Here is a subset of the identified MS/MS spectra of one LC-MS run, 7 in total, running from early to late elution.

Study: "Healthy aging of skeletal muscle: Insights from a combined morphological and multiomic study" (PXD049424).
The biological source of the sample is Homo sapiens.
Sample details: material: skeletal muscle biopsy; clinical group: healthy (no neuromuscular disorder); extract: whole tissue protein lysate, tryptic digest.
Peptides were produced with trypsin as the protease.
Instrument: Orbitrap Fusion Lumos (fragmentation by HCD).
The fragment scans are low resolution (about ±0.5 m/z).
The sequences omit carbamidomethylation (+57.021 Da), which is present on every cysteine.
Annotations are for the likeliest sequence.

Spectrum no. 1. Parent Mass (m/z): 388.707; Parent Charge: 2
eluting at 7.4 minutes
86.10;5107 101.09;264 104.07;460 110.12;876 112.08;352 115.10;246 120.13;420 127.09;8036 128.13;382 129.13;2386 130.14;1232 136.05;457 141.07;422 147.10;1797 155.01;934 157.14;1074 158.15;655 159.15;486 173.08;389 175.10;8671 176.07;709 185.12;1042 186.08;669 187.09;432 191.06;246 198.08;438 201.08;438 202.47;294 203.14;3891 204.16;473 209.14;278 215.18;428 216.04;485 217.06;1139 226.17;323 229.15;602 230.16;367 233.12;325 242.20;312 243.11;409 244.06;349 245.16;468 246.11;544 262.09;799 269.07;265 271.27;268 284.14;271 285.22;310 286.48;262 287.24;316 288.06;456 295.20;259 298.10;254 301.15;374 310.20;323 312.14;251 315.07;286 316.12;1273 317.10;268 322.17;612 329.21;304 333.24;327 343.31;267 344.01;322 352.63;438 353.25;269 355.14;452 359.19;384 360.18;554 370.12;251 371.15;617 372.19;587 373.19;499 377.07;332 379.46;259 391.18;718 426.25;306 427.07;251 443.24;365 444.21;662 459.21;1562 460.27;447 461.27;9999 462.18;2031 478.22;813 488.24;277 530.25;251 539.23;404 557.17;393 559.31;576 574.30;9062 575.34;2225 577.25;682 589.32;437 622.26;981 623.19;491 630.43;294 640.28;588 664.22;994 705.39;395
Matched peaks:
y2 246.11
y3 333.24
y5 461.27
y6 574.30
y7 705.39
b2 203.14
b3 316.12
y1-H2O 157.14
y2-NH3 229.15
y5-H2O 443.24
b2-H2O 185.12
b3-H2O 298.10
b5-H2O 426.25
y1 or a2 175.10
Imm-L/I 86.10
Imm-M 104.07
y5 M+1 462.18
y6 M+1 575.34
Call: AMLAGSAR (0.98)
Elemental formula: C31H57N11O10S
Species: Homo sapiens

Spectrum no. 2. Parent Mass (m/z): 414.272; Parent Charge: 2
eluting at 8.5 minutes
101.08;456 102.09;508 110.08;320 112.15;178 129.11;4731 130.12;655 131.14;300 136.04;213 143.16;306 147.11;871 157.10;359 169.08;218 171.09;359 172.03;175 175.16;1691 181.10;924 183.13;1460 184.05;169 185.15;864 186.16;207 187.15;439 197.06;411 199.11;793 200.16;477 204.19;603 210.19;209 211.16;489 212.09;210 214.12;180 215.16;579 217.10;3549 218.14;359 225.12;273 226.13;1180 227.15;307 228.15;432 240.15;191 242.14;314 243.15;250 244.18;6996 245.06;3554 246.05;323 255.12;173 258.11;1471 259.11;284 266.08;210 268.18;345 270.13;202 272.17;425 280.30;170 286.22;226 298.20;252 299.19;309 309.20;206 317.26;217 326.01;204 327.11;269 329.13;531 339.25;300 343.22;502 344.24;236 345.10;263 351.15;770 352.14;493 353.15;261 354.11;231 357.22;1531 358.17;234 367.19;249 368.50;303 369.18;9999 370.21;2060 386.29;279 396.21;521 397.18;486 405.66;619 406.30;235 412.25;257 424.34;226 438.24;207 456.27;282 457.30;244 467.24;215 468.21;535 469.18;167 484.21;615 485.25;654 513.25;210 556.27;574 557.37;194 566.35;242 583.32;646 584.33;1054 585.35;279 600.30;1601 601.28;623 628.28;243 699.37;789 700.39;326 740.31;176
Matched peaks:
y1 147.11
y2 244.18
y3 343.22
y5 513.25
y6 600.30
y7 699.37
b2 228.15
b5 485.25
b6 584.33
y1-H2O 129.11
y2-H2O 226.13
y6-NH3 583.32
b2-H2O 210.19
b2-NH3 211.16
b3-NH3 298.20
b5-H2O 467.24
b5-NH3 468.21
b6-H2O 566.35
a1 101.08
b5-NH3 M+1 469.18
b6 M+1 585.35
y6 M+1 601.28
y7 M+1 700.39
Call: KVSVAVPK (0.99)
Elemental formula: C38H70N10O10
Species: Homo sapiens

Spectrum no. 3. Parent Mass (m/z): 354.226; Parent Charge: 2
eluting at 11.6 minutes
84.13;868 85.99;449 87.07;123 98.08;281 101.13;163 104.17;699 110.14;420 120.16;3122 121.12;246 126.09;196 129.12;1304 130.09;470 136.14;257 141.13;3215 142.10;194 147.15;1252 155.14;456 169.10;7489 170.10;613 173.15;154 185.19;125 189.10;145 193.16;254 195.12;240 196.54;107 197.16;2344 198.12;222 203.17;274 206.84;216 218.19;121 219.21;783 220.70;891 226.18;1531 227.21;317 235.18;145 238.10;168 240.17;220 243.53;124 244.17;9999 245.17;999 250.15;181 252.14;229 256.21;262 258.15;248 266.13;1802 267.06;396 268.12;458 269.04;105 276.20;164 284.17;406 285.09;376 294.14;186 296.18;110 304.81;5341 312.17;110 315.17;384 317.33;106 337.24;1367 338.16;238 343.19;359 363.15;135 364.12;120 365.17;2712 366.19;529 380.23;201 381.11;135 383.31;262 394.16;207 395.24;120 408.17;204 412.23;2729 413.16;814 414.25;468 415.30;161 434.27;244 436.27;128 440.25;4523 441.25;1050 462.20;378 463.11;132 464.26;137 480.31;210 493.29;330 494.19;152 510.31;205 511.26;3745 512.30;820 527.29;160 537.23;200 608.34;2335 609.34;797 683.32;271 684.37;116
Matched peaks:
y1 147.15
y2 244.17
y3 343.19
y4 440.25
y4 2+ 220.70
y5 511.26
y6 608.34
y6 2+ 304.81
b2 197.16
b3 268.12
b4 365.17
y1-H2O 129.12
y2-H2O 226.18
y5-H2O 493.29
a2 169.10
a3 240.17
a4 337.24
b4 M+1 366.19
y4 M+1 441.25
y5 M+1 512.30
y6 M+1 609.34
Call: VPAPVPK (0.85) or VPVPAPK (0.10)
Elemental formula: C34H58N8O8
Species: Homo sapiens

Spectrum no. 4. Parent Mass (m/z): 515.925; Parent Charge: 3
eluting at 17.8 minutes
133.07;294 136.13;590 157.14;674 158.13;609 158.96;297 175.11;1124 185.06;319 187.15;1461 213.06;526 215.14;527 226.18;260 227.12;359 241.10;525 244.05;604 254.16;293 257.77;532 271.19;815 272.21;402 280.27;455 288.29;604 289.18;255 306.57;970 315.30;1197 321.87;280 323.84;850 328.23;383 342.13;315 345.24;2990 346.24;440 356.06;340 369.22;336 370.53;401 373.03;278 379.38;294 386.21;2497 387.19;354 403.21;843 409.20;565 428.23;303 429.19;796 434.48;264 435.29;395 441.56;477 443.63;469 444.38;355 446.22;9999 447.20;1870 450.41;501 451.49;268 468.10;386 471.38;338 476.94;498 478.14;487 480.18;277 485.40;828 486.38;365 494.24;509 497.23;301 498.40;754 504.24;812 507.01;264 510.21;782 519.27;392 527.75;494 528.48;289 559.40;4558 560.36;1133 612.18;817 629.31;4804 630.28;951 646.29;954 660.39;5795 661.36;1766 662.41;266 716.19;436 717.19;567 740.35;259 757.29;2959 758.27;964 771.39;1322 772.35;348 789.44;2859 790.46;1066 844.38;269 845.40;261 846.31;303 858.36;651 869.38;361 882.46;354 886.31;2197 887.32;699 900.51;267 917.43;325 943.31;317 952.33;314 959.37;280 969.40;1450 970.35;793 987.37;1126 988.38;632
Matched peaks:
y1 175.11
y2 288.29
y3 345.24
y4 446.22
y5 559.40
y6 660.39
y7 789.44
y8 917.43
b2 271.19
b3 386.21
b5 629.31
b5 2+ 315.30
b6 757.29
b7 886.31
b7 2+ 443.63
b8 987.37
b8 2+ 494.24
y1-H2O 157.14
y3-NH3 328.23
y4-H2O 428.23
y7-H2O 771.39
b2-NH3 254.16
b4-NH3 497.23
b5-NH3 612.18
b8-H2O 969.40
b8-H2O 2+ 485.40
b3 M+1 387.19
y4 M+1 447.20
y5 M+1 560.36
b5 M+1 630.28
y6 M+1 661.36
b6 M+1 758.27
y7-H2O M+1 772.35
y7 M+1 790.46
b7 M+1 887.32
b8 M+1 988.38
Call: RNDQDQETITGLR (0.99)
Elemental formula: C61H104N22O25
Species: Homo sapiens

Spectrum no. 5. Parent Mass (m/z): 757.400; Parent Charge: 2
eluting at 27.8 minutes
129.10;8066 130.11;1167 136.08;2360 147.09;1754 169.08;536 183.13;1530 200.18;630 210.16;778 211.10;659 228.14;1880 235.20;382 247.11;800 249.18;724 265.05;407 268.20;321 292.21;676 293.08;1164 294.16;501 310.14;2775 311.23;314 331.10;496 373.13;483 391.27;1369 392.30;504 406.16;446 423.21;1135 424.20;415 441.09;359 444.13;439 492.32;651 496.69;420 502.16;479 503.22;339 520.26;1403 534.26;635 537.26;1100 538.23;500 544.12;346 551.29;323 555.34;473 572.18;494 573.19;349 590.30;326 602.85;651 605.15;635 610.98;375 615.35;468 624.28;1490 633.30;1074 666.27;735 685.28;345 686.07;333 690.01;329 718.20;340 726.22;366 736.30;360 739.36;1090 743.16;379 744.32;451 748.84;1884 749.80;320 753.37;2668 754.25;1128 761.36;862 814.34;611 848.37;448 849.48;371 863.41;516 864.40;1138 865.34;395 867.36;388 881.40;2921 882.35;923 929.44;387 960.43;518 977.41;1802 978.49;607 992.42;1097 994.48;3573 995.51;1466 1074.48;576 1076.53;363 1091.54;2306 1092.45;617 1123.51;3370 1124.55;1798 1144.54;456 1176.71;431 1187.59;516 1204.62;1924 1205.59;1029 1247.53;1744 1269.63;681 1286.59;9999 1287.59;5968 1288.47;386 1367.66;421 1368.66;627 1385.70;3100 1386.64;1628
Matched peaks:
y1 147.09
y2 310.14
y3 423.21
y4 537.26
y5 666.27
y6 753.37
y7 881.40
y8 994.48
y9 1123.51
y10 1286.59
y11 1385.70
b2 228.14
b3 391.27
b4 520.26
b5 633.30
b6 761.36
b7 848.37
b8 977.41
b9 1091.54
b10 1204.62
y1-H2O 129.10
y2-H2O 292.21
y2-NH3 293.08
y3-NH3 406.16
y6-NH3 736.30
y7-H2O 863.41
y7-NH3 864.40
y10-NH3 1269.63
y11-NH3 1368.66
b2-H2O 210.16
b3-H2O 373.13
b4-H2O 502.16
b5-H2O 615.35
b6-NH3 744.32
b8-NH3 960.43
b9-NH3 1074.48
b10-NH3 1187.59
a2 200.18
a4 492.32
Imm-Y 136.08
b3 M+1 392.30
y3 M+1 424.20
y4 M+1 538.23
y6 M+1 754.25
y7-NH3 M+1 865.34
y7 M+1 882.35
b8 M+1 978.49
y8 M+1 995.51
b9 M+1 1092.45
y9 M+1 1124.55
b10 M+1 1205.59
y10 M+1 1287.59
y11 M+1 1386.64
Call: KVYELQSENLYK (0.99)
Elemental formula: C69H108N16O22
Species: Homo sapiens

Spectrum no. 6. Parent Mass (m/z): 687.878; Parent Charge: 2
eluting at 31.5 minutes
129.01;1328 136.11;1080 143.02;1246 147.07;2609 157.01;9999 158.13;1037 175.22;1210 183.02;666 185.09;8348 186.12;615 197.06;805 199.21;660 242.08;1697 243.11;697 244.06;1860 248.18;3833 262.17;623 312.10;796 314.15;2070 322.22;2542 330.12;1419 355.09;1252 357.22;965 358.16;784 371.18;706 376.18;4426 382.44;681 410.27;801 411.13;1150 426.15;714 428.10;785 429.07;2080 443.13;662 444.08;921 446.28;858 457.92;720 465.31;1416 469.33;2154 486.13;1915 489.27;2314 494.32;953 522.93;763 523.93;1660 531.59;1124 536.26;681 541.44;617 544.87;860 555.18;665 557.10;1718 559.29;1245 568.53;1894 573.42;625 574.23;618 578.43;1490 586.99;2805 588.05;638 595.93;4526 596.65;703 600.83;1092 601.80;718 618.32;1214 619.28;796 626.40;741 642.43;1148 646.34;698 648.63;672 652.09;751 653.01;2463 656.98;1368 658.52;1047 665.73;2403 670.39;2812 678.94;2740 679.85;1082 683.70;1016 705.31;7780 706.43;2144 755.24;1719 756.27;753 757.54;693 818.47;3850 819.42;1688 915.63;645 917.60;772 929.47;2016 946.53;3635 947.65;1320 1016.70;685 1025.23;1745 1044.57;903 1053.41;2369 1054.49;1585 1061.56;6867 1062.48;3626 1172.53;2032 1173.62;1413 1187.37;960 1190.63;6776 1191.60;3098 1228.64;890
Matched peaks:
y1 147.07
y2 248.18
y3 376.18
y4 489.27
y5 618.32
y6 705.31
y7 818.47
y8 946.53
y9 1061.56
y10 1190.63
y10 2+ 595.93
b2 185.09
b3 314.15
b4 429.07
b5 557.10
b6 670.39
b11 1228.64
y1-H2O 129.01
y8-NH3 929.47
y9-NH3 1044.57
b4-H2O 411.13
a2 157.01
prec-H2O 2+ 678.94
y6 M+1 706.43
y7 M+1 819.42
y8 M+1 947.65
y9 M+1 1062.48
y10 M+1 1191.60
Call: ALEDQLSEIKTK (0.99)
Elemental formula: C59H103N15O22
Species: Homo sapiens

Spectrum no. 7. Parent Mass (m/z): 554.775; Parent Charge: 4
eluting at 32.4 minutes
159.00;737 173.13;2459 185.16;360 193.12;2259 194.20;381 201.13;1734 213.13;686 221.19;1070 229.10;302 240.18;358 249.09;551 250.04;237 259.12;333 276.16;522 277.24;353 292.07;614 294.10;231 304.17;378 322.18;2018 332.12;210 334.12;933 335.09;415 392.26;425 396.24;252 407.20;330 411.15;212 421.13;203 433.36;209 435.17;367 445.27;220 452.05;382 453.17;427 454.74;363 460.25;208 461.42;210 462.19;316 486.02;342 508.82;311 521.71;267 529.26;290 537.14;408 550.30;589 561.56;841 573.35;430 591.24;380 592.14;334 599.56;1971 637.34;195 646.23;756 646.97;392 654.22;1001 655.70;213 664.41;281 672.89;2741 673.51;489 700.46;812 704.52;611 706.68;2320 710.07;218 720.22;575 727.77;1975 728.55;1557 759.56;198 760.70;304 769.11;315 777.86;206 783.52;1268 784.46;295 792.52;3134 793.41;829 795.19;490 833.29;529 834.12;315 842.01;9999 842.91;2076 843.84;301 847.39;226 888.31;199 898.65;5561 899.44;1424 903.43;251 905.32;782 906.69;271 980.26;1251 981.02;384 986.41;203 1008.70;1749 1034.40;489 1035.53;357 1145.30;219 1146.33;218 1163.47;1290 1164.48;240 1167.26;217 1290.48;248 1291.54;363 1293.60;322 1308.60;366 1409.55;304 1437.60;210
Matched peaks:
y2 276.16
y3 462.19
y4 591.24
y5 720.22
y7 905.32
y8 1034.40
y9 1163.47
y10 1291.54
y10 2+ 646.23
y11 2+ 727.77
y12 2+ 792.52
y13 2+ 842.01
y13 3+ 561.56
y14 2+ 898.65
y14 3+ 599.56
y15 2+ 980.26
y16 2+ 1008.70
y16 3+ 672.89
y17 3+ 706.68
b2 201.13
b4 421.13
y12-H2O 2+ 783.52
y17-H2O 3+ 700.46
b3-H2O 240.18
a2 173.13
Imm-W 159.00
y9 M+1 1164.48
Call: VTGYIVEYKEEGKEEWEK (0.99)
Elemental formula: C101H150N22O34
Species: Homo sapiens